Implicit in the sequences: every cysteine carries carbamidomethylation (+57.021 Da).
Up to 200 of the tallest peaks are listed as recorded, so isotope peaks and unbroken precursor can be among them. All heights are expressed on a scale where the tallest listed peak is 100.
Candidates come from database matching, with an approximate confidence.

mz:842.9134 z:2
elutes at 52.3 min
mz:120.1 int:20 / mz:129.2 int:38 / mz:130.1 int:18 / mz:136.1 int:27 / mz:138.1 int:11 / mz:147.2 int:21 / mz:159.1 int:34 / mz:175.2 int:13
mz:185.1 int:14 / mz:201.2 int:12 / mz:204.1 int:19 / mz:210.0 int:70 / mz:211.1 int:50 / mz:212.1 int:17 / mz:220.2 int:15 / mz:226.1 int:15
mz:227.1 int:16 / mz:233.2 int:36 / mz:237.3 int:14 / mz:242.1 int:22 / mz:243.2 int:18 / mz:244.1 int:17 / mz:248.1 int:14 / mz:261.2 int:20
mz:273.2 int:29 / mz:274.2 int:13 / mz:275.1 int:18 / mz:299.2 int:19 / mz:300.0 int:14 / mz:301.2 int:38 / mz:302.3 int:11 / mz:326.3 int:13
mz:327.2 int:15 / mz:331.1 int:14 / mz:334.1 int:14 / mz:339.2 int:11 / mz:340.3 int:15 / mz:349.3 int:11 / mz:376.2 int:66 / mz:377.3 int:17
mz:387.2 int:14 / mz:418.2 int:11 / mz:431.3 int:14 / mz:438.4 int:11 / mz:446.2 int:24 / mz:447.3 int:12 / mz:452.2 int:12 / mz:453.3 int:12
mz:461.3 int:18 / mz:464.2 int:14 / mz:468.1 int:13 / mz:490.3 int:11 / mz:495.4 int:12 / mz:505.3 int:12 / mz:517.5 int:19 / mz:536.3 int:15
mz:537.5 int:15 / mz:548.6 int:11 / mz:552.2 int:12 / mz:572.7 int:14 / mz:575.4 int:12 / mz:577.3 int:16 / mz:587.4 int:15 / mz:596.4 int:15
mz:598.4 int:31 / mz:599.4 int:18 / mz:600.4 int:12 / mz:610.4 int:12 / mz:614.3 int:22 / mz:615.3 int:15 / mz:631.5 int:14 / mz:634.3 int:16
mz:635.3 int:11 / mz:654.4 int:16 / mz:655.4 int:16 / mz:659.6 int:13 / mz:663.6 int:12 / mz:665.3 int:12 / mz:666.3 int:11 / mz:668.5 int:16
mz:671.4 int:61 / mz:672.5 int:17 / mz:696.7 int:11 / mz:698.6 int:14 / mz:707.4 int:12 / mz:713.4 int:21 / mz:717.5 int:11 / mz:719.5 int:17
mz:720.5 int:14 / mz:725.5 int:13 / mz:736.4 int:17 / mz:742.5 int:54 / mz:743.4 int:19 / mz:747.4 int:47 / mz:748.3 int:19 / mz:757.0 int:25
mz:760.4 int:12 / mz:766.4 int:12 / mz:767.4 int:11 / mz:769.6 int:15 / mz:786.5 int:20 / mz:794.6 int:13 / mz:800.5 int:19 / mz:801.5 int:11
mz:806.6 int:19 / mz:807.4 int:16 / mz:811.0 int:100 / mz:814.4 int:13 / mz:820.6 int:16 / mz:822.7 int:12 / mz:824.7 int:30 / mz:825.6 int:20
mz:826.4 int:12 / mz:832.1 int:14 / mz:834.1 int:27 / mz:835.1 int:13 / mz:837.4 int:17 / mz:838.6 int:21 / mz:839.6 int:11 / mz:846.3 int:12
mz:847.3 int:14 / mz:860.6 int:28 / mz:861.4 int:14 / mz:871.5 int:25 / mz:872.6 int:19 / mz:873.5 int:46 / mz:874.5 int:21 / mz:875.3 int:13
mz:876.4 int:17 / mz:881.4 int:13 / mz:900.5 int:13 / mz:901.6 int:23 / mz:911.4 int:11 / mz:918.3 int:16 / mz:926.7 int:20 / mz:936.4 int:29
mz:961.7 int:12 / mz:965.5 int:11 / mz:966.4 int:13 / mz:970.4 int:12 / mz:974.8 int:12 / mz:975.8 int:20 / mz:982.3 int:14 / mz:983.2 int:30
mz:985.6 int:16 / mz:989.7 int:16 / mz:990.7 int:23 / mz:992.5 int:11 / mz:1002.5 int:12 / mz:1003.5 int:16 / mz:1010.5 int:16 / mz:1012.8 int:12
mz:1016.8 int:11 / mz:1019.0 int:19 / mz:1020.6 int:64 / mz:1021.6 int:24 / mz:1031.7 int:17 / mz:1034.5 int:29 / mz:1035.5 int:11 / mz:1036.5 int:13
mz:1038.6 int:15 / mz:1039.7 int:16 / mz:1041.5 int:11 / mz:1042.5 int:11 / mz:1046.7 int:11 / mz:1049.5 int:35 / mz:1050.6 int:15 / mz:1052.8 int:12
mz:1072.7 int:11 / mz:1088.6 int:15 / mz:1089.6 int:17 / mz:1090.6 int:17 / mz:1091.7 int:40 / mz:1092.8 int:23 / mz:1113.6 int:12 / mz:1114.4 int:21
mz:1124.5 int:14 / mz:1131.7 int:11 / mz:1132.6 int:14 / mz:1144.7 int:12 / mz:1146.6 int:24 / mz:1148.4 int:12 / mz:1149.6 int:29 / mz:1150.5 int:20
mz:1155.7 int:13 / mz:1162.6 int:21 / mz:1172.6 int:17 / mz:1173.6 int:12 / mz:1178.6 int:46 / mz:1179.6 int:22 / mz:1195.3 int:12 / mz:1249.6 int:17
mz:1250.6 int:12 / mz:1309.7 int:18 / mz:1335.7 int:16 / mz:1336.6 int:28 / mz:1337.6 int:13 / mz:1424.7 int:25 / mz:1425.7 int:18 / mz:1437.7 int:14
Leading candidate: LFDMSAFMAGPGNAKK
Probability: 99%
PTMs: none; Formula: C75H117N19O21S2; Monoisotopic mass: 1683.8113 Da; Error: +0.6 ppm; Cleavages seen: 9 of 15; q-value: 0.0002; Protein match: Dystroglycan 1 (DAG1, Q14118); Position in protein: 235-250; Organism: Homo sapiens; Neutral mass: 1683.812 Da; Residues whose order the peaks leave open: L1-F2, G10-K15
Peak identities: 147.2 = y1, 671.4 = y7, 742.5 = y8, 873.5 = y9, 1020.6 = y10, 1091.7 = y11, 1178.6 = y12, 1309.7 = y13, 1424.7 = y14, 261.2 = b2, 376.2 = b3, 665.3 = b6, 129.2 = y1-H2O, 596.4 = y6-H2O, 654.4 = y7-NH3, 233.2 = a2, 834.1 = precursor-H2O^2, 120.1 = imm. F, 377.3 = b3+i, 672.5 = y7+i, 743.4 = y8+i, 874.5 = y9+i, 1021.6 = y10+i, 1092.8 = y11+i, 1179.6 = y12+i, 1425.7 = y14+i

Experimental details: This one is from Homo sapiens. Sample conditions: material: cerebrospinal fluid; clinical group: preeclampsia. Proteins were subjected to digestion with trypsin. Measured on Orbitrap Fusion Lumos. The fragment scans are low resolution (about ±0.5 m/z).